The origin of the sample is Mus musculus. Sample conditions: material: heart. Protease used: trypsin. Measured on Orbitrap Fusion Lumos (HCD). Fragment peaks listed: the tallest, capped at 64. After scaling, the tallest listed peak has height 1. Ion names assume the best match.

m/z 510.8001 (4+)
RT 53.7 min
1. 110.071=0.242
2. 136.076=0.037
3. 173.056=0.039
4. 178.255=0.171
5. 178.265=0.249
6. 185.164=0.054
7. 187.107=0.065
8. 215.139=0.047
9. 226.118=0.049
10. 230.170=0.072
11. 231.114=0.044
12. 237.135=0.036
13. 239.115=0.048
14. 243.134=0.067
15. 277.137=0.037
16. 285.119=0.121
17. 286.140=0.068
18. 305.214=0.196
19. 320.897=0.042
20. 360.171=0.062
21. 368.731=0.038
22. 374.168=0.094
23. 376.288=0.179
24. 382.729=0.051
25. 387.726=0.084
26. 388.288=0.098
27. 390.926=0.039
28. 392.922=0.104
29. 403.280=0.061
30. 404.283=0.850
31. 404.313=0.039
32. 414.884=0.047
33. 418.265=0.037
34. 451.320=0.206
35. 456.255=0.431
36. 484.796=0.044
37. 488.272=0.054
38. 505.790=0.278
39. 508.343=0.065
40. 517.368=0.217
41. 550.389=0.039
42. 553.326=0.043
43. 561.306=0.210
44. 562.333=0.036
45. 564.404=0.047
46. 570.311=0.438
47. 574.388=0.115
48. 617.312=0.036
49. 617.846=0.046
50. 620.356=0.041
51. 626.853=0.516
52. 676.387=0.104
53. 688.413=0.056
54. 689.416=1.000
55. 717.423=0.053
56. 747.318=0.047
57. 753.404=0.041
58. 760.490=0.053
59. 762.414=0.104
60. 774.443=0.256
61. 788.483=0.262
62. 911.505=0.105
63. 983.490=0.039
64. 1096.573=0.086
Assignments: y2+ +HE = 285.119 | y3+ +K[TMTpro] = 717.423 | y4+ +G = 774.443 | y4++ = 387.726 | y5+ +H = 911.505 | y5++ = 456.255 | y6++ +V = 505.790 | y7++ +E = 570.311 | y8++ +I = 626.853 | y9++ +V = 676.387 | y11++ +GD = 762.414 | b1+ +[TMTpro]-V = 404.283 | b2+ +L = 517.368 | b3+ +G = 574.388 | b4+ +D = 689.416 | b5+ +V = 788.483 | y7-H2O++ = 561.306 | y8-H2O++ = 617.846 | y11-H2O++ = 753.404 | a1+ = 376.288 | a5+ = 760.490 | internal-GD = 173.056 | internal-IE-CO = 215.139 | internal-VH = 237.135 | internal-IE = 243.134 | internal-LGD = 286.140 | immonium H = 110.071 | tag ion = 305.214
Sequence: [TMTpro]-VLGDVIEVHGK[TMTpro]HE
Conf.: 99%
Theoretical neutral mass: 2039.1661 Da
Mass error: +2.6 ppm
Cleavages seen: 11 of 12
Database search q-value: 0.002
Source protein: Alpha-crystallin B chain (Cryab, P23927)
Taxon: Mus musculus
Measured neutral mass: 2039.171 Da
Termini: one end was not made by the enzyme
Stretches of unproven order: H12-E13